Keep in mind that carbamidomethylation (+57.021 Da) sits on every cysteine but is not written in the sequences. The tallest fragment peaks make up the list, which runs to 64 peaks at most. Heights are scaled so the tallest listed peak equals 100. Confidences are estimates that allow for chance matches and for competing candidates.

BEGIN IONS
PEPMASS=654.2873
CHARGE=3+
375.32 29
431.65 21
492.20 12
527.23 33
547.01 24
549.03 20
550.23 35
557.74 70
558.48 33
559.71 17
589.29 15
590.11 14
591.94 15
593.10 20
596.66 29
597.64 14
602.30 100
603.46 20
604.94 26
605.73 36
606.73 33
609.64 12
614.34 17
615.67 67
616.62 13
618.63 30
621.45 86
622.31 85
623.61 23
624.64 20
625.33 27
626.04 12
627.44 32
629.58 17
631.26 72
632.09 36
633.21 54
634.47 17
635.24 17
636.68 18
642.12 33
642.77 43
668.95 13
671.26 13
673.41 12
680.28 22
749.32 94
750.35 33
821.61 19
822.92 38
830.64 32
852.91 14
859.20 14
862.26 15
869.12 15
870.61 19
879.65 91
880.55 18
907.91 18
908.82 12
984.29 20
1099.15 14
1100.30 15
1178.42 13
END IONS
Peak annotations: 602.30 -> y_6, 749.32 -> y_7, 375.32 -> y_7^2, 862.26 -> y_8, 431.65 -> y_8^2, 547.01 -> y_10^2, 668.95 -> y_12^2, 852.91 -> y_15^2, 625.33 -> b_5, 984.29 -> b_8, 550.23 -> b_9^2, 680.28 -> b_11^2, 822.92 -> b_14^2, 879.65 -> b_15^2, 557.74 -> b_10-98^2, 631.26 -> b_11-98^2, 671.26 -> b_11-18^2, 830.64 -> b_15-98^2, 859.20 -> b_16-98^2, 527.23 -> b_5-98 or y_5-18, 907.91 -> b_16^2 or y_16-18^2, 621.45 -> parent-98^3, 603.46 -> y_6 13C, 750.35 -> y_7 13C
First choice: KQNSS[+79.9663]PFDDLM[+15.9949]GNNLGK, probability 0.80; else KQNS[+79.9663]SPFDDLM[+15.9949]GNNLGK, probability 0.20
The peaks do not settle the modification site.

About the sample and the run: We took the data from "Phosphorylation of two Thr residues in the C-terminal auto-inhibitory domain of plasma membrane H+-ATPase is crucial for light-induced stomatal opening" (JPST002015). The sample was sourced from Arabidopsis thaliana. Sample conditions: material: guard cell protoplasts; extract: phosphopeptides (HAMMOC enrichment). Digestion: trypsin. Measured on LTQ Orbitrap. Fragments were measured at unit resolution, so match them within 0.5 m/z.